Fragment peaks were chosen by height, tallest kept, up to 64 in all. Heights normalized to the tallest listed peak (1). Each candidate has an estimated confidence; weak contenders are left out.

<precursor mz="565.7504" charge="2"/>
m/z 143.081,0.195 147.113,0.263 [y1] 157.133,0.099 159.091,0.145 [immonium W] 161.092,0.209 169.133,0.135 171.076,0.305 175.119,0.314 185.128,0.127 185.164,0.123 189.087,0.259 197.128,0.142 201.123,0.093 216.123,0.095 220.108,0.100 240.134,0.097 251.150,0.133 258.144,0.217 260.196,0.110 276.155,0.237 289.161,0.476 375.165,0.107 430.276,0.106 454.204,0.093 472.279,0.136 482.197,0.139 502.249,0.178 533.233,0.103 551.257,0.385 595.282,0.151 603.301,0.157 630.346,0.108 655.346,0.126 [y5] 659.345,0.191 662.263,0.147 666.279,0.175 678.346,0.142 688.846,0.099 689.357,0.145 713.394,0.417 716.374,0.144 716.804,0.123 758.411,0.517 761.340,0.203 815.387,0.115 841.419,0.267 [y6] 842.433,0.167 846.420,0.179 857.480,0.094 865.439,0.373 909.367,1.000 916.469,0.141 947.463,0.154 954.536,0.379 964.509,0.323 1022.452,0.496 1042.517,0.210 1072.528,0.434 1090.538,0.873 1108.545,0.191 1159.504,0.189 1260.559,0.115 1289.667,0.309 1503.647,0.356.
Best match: EC(cam)WEELHK, probability 90%
Molecular formula: C49H71N13O16S | Precursor mass error: +0.0 ppm | Matched intensity: 6% | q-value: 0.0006 | Protein: Calcium homeostasis modulator protein 5 (CALHM5, Q8N5C1) | Location: 148-155 | Protein's organism: Homo sapiens | Observed mass: 1129.486 Da

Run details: This sample is of Homo sapiens origin. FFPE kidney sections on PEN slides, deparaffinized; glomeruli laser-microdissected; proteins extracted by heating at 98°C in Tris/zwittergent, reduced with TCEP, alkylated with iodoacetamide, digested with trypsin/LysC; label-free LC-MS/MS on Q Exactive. Recorded for this sample: material: kidney glomeruli (laser-microdissected, FFPE biopsy); clinical group: membranous nephropathy. The digesting enzyme was trypsin. Acquisition was done on Q Exactive.